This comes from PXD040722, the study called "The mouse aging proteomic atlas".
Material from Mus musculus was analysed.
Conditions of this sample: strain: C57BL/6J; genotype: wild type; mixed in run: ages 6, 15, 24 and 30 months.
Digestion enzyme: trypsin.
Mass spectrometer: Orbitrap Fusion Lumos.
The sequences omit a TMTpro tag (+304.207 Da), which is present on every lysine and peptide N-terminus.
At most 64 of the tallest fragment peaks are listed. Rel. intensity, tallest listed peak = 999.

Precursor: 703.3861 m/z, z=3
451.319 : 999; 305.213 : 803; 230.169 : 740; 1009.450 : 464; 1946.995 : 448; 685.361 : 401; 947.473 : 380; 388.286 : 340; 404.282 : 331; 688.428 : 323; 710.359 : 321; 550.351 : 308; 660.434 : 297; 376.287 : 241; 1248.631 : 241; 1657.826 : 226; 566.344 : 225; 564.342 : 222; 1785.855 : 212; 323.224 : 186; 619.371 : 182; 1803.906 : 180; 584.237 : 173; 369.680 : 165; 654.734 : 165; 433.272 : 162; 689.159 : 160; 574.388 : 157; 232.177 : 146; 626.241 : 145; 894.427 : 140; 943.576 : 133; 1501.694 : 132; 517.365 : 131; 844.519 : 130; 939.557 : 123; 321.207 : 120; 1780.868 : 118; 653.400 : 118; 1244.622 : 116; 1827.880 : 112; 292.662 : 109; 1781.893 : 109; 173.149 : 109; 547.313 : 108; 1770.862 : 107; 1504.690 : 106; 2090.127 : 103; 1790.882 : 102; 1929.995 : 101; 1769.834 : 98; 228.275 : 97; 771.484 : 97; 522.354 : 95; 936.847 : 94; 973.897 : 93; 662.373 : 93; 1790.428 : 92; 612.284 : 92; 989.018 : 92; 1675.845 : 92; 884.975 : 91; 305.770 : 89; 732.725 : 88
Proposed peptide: QNW(diox)EDTKDK [90%]
Mods: dioxidation on W3
Calculated mass: 2107.1367 Da
Explained intensity: 26%
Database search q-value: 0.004
Peak assignments:
451.32	y1
305.21	cleaved tag
1009.45	b5
550.35	y4^2
1657.83	b8
566.34	y2
433.27	b1
894.43	b4
547.31	b2